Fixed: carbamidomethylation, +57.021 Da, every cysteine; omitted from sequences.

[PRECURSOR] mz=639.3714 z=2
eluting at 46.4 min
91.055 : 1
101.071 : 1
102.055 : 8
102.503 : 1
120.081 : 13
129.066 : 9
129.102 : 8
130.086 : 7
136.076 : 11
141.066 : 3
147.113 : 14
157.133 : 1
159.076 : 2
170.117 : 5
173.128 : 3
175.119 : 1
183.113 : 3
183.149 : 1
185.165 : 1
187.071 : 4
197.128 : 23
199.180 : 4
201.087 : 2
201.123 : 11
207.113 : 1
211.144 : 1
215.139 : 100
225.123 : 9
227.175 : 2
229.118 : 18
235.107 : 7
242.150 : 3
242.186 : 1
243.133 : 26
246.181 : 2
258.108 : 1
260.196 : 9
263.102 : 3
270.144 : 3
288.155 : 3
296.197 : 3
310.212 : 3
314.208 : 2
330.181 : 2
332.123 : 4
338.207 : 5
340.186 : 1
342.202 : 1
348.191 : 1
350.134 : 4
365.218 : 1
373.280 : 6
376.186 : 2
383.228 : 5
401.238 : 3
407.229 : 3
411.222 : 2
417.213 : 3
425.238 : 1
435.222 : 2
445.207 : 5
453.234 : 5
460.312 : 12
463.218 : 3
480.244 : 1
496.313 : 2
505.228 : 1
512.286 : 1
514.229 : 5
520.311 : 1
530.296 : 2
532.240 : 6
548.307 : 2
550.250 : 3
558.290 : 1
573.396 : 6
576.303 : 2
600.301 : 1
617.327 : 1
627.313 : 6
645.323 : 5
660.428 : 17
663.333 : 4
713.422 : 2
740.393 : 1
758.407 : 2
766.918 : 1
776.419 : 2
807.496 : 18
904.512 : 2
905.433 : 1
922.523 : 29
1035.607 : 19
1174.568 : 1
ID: EIIDFSLSLIK
Assignment confidence: 99%
Other contenders: nothing close
Elemental formula: C60H100N12O18
Calculated mass: 1276.7279 Da
Matched intensity: 72%
From protein: Cysteine--tRNA ligase (cysS, A3DH43)
Residues: 391-401
Neutral mass: 1276.728 Da
Residues whose order the peaks leave open: E1-I2
Peaks accounted for:
a2	215.139
y8	922.523
b2	243.133
y9	1035.607
ID internal	229.118
y7	807.496
y6	660.428
y1	147.113
Imm-F	120.081
y4	460.312
SL internal	201.123
y2	260.196
b2-H2O	225.123
y1-H2O	129.102
a1	102.055
FS internal	235.107
y1-NH3	130.086
y5	573.396
y3	373.280
b4-H2O	453.234
b3-H2O	338.207
DFS-H2O internal	332.123
DFS internal	350.134
II-CO internal	199.180
SLS-H2O internal	270.144
IDFS internal	463.218
DF internal	263.102
SLSL internal	401.238
SL-H2O internal	183.113
LSL-H2O internal	296.197
SLS internal	288.155
SL-CO internal	173.128
y8-H2O	904.512
FSLS internal	435.222
FSL-H2O internal	330.181
LSL internal	314.208
II internal	227.175
IDF internal	376.186
FS-CO internal	207.113
b5-H2O	600.301
FSL internal	348.191
y2-H2O	242.186
IID internal	342.202

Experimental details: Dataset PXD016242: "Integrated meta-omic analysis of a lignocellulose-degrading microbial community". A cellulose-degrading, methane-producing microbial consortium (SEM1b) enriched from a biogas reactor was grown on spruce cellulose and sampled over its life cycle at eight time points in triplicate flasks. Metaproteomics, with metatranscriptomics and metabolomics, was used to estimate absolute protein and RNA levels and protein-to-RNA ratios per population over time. Experimental condition: organism: SEM1b microbial consortium (Ruminiclostridium thermocellum, Coprothermobacter proteolyticus, Methanothermobacter thermautotrophicus and others); material: cells from culture; medium: spruce cellulose medium; time: 18 h. Peptides were generated by digestion with trypsin. Spectra were recorded on Q Exactive using HCD fragmentation.